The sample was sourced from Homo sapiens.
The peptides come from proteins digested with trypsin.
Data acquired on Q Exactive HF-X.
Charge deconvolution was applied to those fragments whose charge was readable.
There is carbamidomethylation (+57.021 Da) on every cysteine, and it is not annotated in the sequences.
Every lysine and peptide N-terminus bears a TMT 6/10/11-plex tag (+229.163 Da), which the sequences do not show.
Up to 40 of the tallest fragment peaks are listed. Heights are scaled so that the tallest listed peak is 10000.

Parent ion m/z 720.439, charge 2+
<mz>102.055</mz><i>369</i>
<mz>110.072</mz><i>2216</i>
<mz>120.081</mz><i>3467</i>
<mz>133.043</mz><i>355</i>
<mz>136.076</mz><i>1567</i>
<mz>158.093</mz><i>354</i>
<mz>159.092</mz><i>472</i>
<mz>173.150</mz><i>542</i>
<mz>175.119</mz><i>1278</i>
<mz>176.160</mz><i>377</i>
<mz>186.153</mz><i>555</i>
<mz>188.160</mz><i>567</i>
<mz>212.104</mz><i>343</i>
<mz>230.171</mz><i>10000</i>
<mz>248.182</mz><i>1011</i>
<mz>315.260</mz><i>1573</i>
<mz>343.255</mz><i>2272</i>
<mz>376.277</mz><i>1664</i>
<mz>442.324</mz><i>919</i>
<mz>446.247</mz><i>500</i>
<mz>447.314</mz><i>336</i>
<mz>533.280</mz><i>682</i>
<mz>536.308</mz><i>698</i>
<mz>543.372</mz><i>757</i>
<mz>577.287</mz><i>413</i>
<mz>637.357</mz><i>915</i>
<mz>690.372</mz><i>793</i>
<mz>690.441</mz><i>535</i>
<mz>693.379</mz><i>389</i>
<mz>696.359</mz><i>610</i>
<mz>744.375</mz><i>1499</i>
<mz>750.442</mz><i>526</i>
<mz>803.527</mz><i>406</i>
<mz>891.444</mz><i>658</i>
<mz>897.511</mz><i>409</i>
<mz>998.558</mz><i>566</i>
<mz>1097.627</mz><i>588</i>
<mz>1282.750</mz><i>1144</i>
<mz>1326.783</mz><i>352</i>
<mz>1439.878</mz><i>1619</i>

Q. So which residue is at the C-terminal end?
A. Lysine, written K.

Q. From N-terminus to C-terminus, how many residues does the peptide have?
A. Its length is 8 residues.

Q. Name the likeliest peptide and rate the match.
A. IVTFLTCK
Chance of being right: 99%

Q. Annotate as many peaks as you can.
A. tag ion (230.171); F immonium (120.081); b(1) (343.255); y(1) (376.277); parent (1439.878); a(1) (315.260); b(2) (442.324); y(3) (637.357); b(3) (543.372); y(2) (536.308); y(7) (1097.627); y(6) (998.558); b(4) (690.441); y(4) (750.442); y(5) (897.511); b(5) (803.527); C(cam) immonium (133.043)

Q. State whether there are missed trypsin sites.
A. Missed sites: 0.

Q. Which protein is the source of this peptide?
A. Disintegrin and metalloproteinase domain-containing protein 28 (ADAM28, Q9UKQ2), residues 579 to 586.